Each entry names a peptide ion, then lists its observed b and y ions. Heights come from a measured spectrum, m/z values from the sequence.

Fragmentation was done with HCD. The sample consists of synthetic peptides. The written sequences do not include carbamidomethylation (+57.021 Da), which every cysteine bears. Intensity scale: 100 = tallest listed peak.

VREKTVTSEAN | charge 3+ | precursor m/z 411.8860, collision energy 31
```
(133.06 100) <y1>
(204.10 4) <y2>
(256.18 13) <b2>
(307.68 4) <b5²⁺>
(357.22 10) <b6²⁺>
(385.22 13) <b3>
(407.74 20) <b7²⁺>
(451.26 39) <b8²⁺>
(513.31 12) <b4>
(515.78 86) <b9²⁺>
(551.30 59) <b10²⁺>
(614.36 12) <b5>
(713.43 32) <b6>
(814.48 25) <b7>
```

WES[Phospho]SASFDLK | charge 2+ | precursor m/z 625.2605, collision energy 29
```
(147.11 55) <y1>
(260.20 100) <y2>
(316.13 42) <b2>
(375.22 28) <y3>
(483.13 9) <b3>
(522.29 32) <y4>
(609.32 47) <y5>
(680.36 34) <y6>
(767.39 41) <y7>
(934.39 77) <y8>
(1063.43 13) <y9>
```

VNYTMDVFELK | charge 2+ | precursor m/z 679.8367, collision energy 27
```
(147.11 6) <y1>
(214.12 100) <b2>
(260.20 13) <y2>
(377.18 19) <b3>
(389.24 7) <y3>
(478.23 6) <b4>
(536.31 19) <y4>
(573.28 7) <y9²⁺>
(609.27 1) <b5>
(630.30 2) <y10²⁺>
(635.38 14) <y5>
(724.30 2) <b6>
(750.40 35) <y6>
(823.37 1) <b7>
(881.44 73) <y7>
(982.49 95) <y8>
(1145.55 100) <y9>
(1259.60 20) <y10>
```

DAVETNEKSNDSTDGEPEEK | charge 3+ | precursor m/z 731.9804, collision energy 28
```
(147.11 3) <y1>
(187.07 54) <b2>
(276.16 5) <y2>
(286.14 43) <b3>
(452.70 16) <y8²⁺>
(502.25 43) <y4>
(516.23 5) <b5>
(645.78 5) <b12²⁺>
(688.31 30) <y6>
(718.31 5) <y13²⁺>
(803.34 51) <y7>
(839.86 22) <y15²⁺>
(890.38 70) <y16²⁺>
(904.39 27) <y8>
(954.90 100) <y17²⁺>
(974.44 5) <b9>
(991.42 22) <y9>
(1004.43 22) <y18²⁺>
(1106.45 14) <y10>
```

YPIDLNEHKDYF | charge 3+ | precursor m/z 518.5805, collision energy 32
```
(166.09 100) <y1>
(261.12 11) <b2>
(329.15 8) <y2>
(355.17 4) <y5²⁺>
(476.71 4) <y7²⁺>
(489.23 4) <b4>
(533.25 13) <y8²⁺>
(572.27 13) <y4>
(590.77 36) <y9²⁺>
(602.32 4) <b5>
(613.30 25) <b10²⁺>
(647.31 36) <y10²⁺>
(695.84 48) <y11²⁺>
(709.33 15) <y5>
(838.37 6) <y6>
(952.42 12) <y7>
(1065.50 8) <y8>
(1180.53 18) <y9>
```

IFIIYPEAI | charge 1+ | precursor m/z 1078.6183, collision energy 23
```
(261.16 4) <b2>
(374.24 21) <b3>
(429.23 100) <y4>
(487.33 24) <b4>
(592.30 48) <y5>
(650.39 62) <b5>
(705.38 12) <y6>
(747.44 4) <b6>
(818.47 2) <y7>
(876.49 6) <b7>
(947.52 30) <b8>
```

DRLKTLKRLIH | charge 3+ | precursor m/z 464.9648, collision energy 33
```
(156.08 100) <y1>
(269.16 3) <y2>
(272.14 2) <b2>
(307.68 2) <b5²⁺>
(333.72 1) <y5²⁺>
(385.22 1) <b3>
(390.27 2) <y6²⁺>
(428.27 1) <b7²⁺>
(440.79 3) <y7²⁺>
(506.32 6) <b8²⁺>
(513.31 3) <b4>
(538.35 2) <y4>
(561.38 1) <y9²⁺>
(562.87 7) <b9²⁺>
(619.41 14) <b10²⁺>
(666.44 3) <y5>
(779.53 1) <y6>
```

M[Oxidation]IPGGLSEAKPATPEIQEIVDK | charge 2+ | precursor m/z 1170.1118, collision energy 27
```
(261.13 4) <b2>
(361.21 7) <y3>
(474.29 4) <y4>
(872.42 7) <b9>
(1000.51 11) <b10>
(1040.05 100) <y20²⁺>
(1070.57 11) <y9>
(1097.06 7) <b21²⁺>
(1097.57 4) <b11>
(1269.65 7) <b13>
(1339.71 44) <y12>
(1467.81 7) <y13>
(1538.84 7) <y14>
```

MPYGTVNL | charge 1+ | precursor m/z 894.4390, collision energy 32
```
(229.10 31) <b2>
(246.14 35) <y2>
(392.16 100) <b3>
(449.19 53) <b4>
(550.23 73) <b5>
(649.30 45) <b6>
(763.40 54) <y7>
```

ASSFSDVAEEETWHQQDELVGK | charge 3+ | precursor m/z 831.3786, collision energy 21
```
(147.11 5) <y1>
(159.08 16) <b2>
(204.13 5) <y2>
(246.11 4) <b3>
(393.18 3) <b4>
(480.21 5) <b5>
(595.24 8) <b6>
(670.83 6) <y11²⁺>
(694.30 11) <b7>
(735.35 7) <y12²⁺>
(765.34 8) <b8>
(799.88 15) <y13²⁺>
(864.40 28) <y14²⁺>
(899.92 87) <y15²⁺>
(916.47 4) <y8>
(949.45 26) <y16²⁺>
(1006.96 41) <y17²⁺>
(1050.48 100) <y18²⁺>
(1053.53 3) <y9>
(1124.01 30) <y19²⁺>
(1167.53 46) <y20²⁺>
(1211.05 5) <y21²⁺>
```

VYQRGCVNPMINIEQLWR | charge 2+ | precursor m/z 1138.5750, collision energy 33
```
(175.12 100) <y1>
(602.34 100) <y4>
(977.46 100) <b8>
(1299.69 100) <y10>
```

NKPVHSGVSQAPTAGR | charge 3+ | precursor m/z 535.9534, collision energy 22
```
(243.15 9) <b2>
(251.14 24) <y5²⁺>
(286.66 5) <y6²⁺>
(288.67 3) <b5²⁺>
(332.18 2) <b6²⁺>
(350.69 3) <y7²⁺>
(360.69 3) <b7²⁺>
(394.21 7) <y8²⁺>
(404.23 3) <y4>
(410.23 13) <b8²⁺>
(453.74 9) <b9²⁺>
(501.28 84) <y5>
(515.77 5) <y11²⁺>
(517.77 18) <b10²⁺>
(553.29 60) <b11²⁺>
(572.32 22) <y6>
(576.33 5) <b5>
(584.30 5) <y12²⁺>
(682.36 100) <y14²⁺>
(700.37 9) <y7>
(720.38 2) <b7>
(787.41 17) <y8>
(819.45 5) <b8>
(943.50 2) <y10>
(1030.53 4) <y11>
(1034.54 2) <b10>
(1105.57 5) <b11>
```

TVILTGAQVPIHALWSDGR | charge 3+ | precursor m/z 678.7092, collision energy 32
```
(175.12 6) <y1>
(201.12 76) <b2>
(232.14 27) <y2>
(314.21 28) <b3>
(427.29 3) <b4>
(434.20 6) <y4>
(471.23 13) <y8²⁺>
(576.30 27) <y10²⁺>
(620.28 11) <y5>
(625.84 10) <y11²⁺>
(689.86 3) <y12²⁺>
(725.38 3) <y13²⁺>
(733.36 10) <y6>
(753.89 21) <y14²⁺>
(804.40 48) <y7>
(860.96 15) <y16²⁺>
(917.50 13) <y17²⁺>
(941.46 12) <y8>
(1054.54 4) <y9>
(1151.60 100) <y10>
(1250.66 5) <y11>
(1378.72 3) <y12>
```

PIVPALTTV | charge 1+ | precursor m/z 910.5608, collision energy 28
```
(211.14 14) <b2>
(219.13 2) <y2>
(310.21 19) <b3>
(320.18 2) <y3>
(407.27 3) <b4>
(433.27 3) <y4>
(478.30 14) <b5>
(591.39 25) <b6>
(601.36 100) <y6>
(692.43 12) <b7>
(700.42 13) <y7>
(793.48 5) <b8>
```